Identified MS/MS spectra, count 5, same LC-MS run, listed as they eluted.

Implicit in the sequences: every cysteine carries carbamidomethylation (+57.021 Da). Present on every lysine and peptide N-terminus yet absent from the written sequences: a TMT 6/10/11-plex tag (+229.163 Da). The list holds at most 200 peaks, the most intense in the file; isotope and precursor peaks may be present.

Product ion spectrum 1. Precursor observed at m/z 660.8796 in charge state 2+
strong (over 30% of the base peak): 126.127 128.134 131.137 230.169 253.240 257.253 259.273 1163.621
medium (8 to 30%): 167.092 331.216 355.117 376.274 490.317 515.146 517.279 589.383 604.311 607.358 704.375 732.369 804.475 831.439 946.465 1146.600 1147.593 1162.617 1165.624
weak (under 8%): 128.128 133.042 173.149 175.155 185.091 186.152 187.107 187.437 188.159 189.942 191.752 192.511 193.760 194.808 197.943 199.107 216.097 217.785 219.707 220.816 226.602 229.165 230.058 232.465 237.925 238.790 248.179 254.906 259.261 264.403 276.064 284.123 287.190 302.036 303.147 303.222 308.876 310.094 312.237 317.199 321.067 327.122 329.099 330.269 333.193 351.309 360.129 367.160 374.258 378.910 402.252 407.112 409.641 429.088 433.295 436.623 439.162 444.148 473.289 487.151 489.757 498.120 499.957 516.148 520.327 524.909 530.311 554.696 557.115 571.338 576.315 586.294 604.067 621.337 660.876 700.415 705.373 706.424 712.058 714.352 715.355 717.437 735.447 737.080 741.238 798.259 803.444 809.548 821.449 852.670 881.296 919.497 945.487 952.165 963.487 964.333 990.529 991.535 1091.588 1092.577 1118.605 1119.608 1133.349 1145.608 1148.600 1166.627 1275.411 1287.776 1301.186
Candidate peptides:
* TADSQVNK (prob. 99%)
Identified fragments: 126.127 reporter | 128.128 reporter | 128.134 reporter | 131.137 reporter | 230.169 tag ion | 303.222 a1 | 331.216 b1 | 374.258 a2 | 376.274 y1 | 402.252 b2 | 473.289 y2-NH3 | 490.317 y2 | 517.279 b3 | 576.315 a4 | 586.294 b4-H2O | 589.383 y3 | 604.311 b4 | 660.876 precursor 2+ | 700.415 y4-NH3 | 704.375 a5 | 705.373 a5 13C | 714.352 b5-H2O | 715.355 b5-H2O 13C | 717.437 y4 | 732.369 b5 | 803.444 a6 | 804.475 y5 | 831.439 b6 | 919.497 y6 | 945.487 b7 | 990.529 y7 | 991.535 y7 13C

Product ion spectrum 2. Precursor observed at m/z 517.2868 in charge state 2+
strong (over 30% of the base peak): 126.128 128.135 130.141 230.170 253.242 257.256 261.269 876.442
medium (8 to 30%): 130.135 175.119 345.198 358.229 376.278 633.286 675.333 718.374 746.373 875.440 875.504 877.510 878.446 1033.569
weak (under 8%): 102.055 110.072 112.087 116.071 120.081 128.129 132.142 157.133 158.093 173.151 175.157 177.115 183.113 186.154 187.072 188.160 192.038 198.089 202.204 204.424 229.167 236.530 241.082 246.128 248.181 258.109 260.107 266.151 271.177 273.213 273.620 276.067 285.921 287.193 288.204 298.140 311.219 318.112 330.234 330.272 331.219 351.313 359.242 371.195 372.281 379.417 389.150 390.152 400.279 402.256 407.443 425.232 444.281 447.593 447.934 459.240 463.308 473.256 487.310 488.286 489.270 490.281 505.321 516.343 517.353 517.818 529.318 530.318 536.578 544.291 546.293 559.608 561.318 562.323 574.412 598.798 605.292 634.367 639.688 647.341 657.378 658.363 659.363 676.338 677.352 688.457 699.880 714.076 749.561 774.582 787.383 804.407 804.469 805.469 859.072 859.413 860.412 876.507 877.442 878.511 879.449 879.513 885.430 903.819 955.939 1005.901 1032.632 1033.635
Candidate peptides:
* QMGEALR (prob. 90%)
Identified fragments: 102.055 imm(E) | 112.087 imm(R-NH3) | 126.128 reporter | 128.129 reporter | 128.135 reporter | 130.135 reporter | 130.141 reporter | 158.093 y1-NH3 | 175.119 y1 | 230.170 tag ion | 271.177 y2-NH3 | 288.204 y2 | 330.234 a1 | 358.229 b1 | 359.242 y3 | 488.286 y4 | 489.270 b2 | 546.293 b3 | 647.341 a4 | 675.333 b4 | 676.338 b4 13C | 718.374 a5 | 746.373 b5 | 1033.569 precursor

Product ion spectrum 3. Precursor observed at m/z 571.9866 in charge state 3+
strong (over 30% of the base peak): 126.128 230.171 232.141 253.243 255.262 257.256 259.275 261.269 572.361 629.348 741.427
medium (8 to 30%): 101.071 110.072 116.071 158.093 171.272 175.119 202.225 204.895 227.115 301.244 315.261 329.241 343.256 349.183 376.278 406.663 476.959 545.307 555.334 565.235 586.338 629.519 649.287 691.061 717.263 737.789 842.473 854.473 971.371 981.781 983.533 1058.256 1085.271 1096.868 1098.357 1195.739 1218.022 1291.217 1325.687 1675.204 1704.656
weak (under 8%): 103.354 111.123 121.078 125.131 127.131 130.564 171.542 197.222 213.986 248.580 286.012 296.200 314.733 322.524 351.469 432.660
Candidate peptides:
* VQGDSRTPVVVDGR (prob. 99%)
Identified fragments: 101.071 imm(Q) | 126.128 reporter | 127.131 reporter | 158.093 y1-NH3 | 175.119 y1 | 230.171 tag ion | 232.141 y2 | 296.200 internal PVV | 301.244 a1 | 329.241 b1 | 545.307 y5 | 629.348 b4 | 741.427 y7 | 842.473 y8 | 854.473 b6-H2O

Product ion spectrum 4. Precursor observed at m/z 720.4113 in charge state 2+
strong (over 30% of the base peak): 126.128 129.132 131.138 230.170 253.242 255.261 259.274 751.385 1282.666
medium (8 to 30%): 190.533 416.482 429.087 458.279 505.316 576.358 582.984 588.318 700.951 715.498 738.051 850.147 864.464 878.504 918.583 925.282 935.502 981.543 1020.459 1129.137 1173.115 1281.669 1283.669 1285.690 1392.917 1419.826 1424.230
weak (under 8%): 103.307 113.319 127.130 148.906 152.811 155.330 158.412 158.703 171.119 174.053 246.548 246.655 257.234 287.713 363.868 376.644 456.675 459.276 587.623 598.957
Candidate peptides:
* TQEYLAEK (prob. 90%)
Identified fragments: 126.128 reporter | 127.130 reporter | 129.132 reporter | 131.138 reporter | 230.170 tag ion | 459.276 b2 | 505.316 y2 | 576.358 y3 | 588.318 b3 | 751.385 b4 | 864.464 b5 | 935.502 b6 | 981.543 y6

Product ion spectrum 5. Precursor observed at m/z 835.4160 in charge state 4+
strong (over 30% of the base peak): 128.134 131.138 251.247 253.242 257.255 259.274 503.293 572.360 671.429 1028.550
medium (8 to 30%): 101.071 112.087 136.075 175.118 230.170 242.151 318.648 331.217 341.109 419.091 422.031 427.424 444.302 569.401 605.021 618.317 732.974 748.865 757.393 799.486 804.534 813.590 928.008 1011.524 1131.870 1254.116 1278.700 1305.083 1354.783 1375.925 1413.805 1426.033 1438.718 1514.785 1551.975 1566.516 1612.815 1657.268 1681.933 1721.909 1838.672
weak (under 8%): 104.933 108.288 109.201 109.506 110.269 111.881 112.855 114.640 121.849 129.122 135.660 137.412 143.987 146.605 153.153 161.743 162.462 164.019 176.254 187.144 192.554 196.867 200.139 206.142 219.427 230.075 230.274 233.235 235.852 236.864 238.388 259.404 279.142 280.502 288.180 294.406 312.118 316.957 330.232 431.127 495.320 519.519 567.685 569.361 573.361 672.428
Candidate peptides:
* TLQVQNDQASQREDSYEETIRDLTNR (prob. 90%)
Identified fragments: 101.071 imm(Q) | 112.087 imm(R-NH3) | 128.134 reporter | 131.138 reporter | 136.075 imm(Y) | 175.118 y1 | 230.170 tag ion | 331.217 b1 | 444.302 b2 | 503.293 y4 | 572.360 b3 | 573.361 b3 13C | 618.317 y5 | 671.429 b4 | 672.428 b4 13C | 748.865 y12 2+ | 757.393 y6-NH3 | 799.486 b5 | 1011.524 b7-NH3 | 1028.550 b7

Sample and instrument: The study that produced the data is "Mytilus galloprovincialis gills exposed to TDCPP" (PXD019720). The biological material was derived from Mytilus galloprovincialis. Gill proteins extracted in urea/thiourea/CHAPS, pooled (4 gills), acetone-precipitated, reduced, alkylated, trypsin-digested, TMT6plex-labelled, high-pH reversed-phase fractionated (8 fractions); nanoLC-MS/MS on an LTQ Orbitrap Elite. The sample: run type: fraction series; material: gills; mixed conditions: control, solvent control (acetone) and TDCPP 10 µg/L at 7 and 28 days; extract: high pH reversed-phase peptide fraction; fraction: fraction 3. The sample was digested using trypsin. MS used: LTQ Orbitrap Elite.